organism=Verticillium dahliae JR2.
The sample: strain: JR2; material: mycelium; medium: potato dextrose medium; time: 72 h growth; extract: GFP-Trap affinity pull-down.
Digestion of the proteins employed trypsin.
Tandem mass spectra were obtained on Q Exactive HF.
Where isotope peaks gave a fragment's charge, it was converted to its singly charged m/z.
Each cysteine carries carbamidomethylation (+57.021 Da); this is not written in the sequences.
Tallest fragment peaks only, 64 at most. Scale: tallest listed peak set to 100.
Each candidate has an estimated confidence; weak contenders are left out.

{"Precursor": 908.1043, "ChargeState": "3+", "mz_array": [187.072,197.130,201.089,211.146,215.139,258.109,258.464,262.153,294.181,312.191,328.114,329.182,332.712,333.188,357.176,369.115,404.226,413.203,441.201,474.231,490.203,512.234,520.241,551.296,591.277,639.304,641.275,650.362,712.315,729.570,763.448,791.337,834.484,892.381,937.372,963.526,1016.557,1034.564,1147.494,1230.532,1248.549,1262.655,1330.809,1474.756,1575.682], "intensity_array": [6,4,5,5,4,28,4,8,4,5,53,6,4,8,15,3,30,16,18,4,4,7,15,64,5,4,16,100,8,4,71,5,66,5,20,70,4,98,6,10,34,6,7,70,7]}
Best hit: ADAVYAGCEPLTPDDIAEAIVFAASR
Match confidence: high
Formula: C119H184N30O41S; Mass error: -1.7 ppm; Backbone bonds with an ion: 16 of 25; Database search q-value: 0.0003; Measured neutral mass: 2721.291 Da
Matched peaks:
262.153 y2
333.188 y3
404.226 y4
551.296 y5
650.362 y6
763.448 y7
834.484 y8
963.526 y9
1034.564 y10
1474.756 y14
187.072 b2
258.109 b3
357.176 b4
520.241 b5
591.277 b6
937.372 b9
1248.549 b12
1016.557 y10-H2O
329.182 a4
197.130 int LT-H2O
201.089 int AE
211.146 int PL
215.139 int LT
294.181 int PLT-H2O
312.191 int PLT
328.114 int PDD
441.201 int PDDI
512.234 int PDDIA
639.304 int PLTPDD
641.275 int PDDIAE